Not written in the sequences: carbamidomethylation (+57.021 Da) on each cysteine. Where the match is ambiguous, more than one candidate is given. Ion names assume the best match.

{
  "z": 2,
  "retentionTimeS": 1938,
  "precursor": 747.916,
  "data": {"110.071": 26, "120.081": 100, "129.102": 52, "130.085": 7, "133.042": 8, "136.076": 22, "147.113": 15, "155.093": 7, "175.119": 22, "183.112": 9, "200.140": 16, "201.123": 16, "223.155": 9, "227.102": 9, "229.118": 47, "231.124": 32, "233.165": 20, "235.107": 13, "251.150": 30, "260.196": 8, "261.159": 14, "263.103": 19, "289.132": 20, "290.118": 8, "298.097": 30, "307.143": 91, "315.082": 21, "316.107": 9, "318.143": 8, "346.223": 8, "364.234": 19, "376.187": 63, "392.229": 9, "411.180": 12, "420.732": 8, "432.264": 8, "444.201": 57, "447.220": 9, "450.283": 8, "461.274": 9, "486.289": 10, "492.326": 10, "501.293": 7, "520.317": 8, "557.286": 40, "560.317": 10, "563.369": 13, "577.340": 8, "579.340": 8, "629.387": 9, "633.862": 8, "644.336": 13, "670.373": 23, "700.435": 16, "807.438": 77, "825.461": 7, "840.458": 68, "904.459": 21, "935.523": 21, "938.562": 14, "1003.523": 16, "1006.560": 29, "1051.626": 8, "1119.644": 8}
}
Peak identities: 147.113: y1 +K | 307.143: y2 +C | 444.201: y3 +H | 557.286: y4 +L | 670.373: y5 +I | 935.523: y7 +KH | 1006.560: y8 +A | 1119.644: y9 +L | 633.862: y10²⁺ +F | 229.118: b2 +LD | 376.187: b3 +F | 825.461: b7 | 1051.626: b9 +IL | 129.102: y1-H2O | 130.085: y1-NH3 | 289.132: y2-H2O | 290.118: y2-NH3 | 201.123: a2 | 200.140: int(AK) | 223.155: int(HI-CO) | 233.165: int(FL-CO) | 235.107: int(DF-CO) | 251.150: int(HI) | 261.159: int(FL) | 263.103: int(DF) | 298.097: int(HC) | 364.234: int(HIL) | 411.180: int(LHC) | 447.220: int(DFLA) | 450.283: int(LAKH) | 492.326: int(KHIL) | 501.293: int(HILH) | 110.071: imm H | 120.081: imm F | 133.042: imm C(cam)
Peptide matches:
1. LDFLAKHILHCK (confident, 99%)
Molecular formula: C69H111N19O16S; Theoretical neutral mass: 1493.8177 Da; Explained intensity: 65%; Neutral mass: 1493.817 Da

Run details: Sample conditions: run type: standard. The data were collected using HCD fragmentation. Origin: chemical peptide synthesis.